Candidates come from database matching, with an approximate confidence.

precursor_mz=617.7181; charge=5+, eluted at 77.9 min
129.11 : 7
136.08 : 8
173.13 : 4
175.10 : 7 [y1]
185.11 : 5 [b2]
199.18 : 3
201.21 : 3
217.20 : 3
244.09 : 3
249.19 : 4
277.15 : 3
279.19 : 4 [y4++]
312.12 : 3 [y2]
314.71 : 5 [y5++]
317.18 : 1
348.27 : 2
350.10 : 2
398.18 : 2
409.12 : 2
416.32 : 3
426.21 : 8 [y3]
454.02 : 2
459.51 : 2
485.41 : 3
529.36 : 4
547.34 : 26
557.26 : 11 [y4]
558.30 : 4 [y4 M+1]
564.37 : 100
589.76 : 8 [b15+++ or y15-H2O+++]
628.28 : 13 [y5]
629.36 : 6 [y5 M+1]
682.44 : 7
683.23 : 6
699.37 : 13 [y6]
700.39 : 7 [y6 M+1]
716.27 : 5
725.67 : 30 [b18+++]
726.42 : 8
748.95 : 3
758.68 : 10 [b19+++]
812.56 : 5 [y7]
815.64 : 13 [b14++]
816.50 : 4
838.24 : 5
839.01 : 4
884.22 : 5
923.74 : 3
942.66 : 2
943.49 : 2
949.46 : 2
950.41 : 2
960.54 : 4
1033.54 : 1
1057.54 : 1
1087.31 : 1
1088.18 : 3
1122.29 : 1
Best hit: ALRELDRFSVLNSQHMFEVLAAMNHR
Assignment confidence: 0.99
Modifications: none; Matched intensity: 37%; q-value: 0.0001; From protein: FAST kinase domain-containing protein 2, mitochondrial (FASTKD2, Q9NYY8); Location: 333-358; Order taken from the database: A1-L2, R3-Q14, H15-E18

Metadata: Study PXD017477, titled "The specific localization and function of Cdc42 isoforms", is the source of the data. Species: Homo sapiens. Conditions of this sample: strain: HEK; material: cell lysate; extract: GFP-Trap immunoprecipitation, on-bead trypsin/LysC digest; time: 2 days after transfection. The protein sample was treated with trypsin for digestion. Mass spectrometer: Orbitrap Fusion. Fragmentation method: HCD. Fragments were measured at unit resolution, so match them within 0.5 m/z.